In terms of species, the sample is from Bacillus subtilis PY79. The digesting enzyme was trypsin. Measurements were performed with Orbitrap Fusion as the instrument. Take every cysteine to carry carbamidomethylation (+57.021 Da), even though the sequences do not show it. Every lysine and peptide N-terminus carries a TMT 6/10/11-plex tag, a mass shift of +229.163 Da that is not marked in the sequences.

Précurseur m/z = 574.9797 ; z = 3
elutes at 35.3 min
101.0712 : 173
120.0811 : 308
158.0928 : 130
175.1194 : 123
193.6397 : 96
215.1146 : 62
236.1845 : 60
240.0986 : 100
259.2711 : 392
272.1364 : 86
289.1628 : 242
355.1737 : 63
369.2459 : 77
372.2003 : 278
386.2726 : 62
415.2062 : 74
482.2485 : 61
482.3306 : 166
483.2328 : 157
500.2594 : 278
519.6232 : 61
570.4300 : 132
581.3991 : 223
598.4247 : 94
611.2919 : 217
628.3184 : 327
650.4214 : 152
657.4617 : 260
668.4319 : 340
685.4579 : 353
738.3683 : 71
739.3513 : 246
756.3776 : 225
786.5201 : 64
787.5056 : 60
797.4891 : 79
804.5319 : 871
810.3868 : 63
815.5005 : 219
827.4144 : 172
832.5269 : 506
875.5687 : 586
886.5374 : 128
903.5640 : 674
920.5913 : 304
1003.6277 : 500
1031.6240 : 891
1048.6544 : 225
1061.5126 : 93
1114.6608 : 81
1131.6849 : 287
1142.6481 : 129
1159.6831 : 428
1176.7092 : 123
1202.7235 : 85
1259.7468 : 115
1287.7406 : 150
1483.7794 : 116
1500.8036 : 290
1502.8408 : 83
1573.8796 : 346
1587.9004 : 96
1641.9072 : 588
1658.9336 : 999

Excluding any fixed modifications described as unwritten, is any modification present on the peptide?
Yes (oxidation on M10).

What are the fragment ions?
101.0712	immonium Q
120.0811	immonium F
158.0928	y_1-NH3
175.1194	y_1
193.6397	b_1(2+)
215.1146	y_2-NH3
272.1364	y_3-NH3
289.1628	y_3
372.2003	y_4-CH4SO
386.2726	b_1
482.3306	b_2-NH3
500.2594	y_5-CH4SO
570.4300	a_3
581.3991	b_3-NH3
598.4247	b_3
628.3184	y_6-CH4SO
657.4617	a_4
668.4319	b_4-NH3
685.4579	b_4
756.3776	y_7-CH4SO
804.5319	a_5
815.5005	b_5-NH3
827.4144	y_8-CH4SO
832.5269	b_5
875.5687	a_6
886.5374	b_6-NH3
903.5640	b_6
1003.6277	a_7
1031.6240	b_7
1061.5126	y_10-CH4SO
1131.6849	a_8
1142.6481	b_8-NH3
1159.6831	b_8
1259.7468	a_9
1287.7406	b_9

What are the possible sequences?
RLVSFAQQQM(ox)GGR
P(correct): 0.99

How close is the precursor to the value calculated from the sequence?
The theoretical m/z is 574.9805, which gives an error of -1.5 ppm.

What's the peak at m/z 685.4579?
That peak, m/z 685.4579, is b_4: the first 4 residues (RLVS), charge 1+.

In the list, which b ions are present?
b1, b3, b4, b5, b6, b7, b8 and b9.

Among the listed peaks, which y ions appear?
y1 and y3.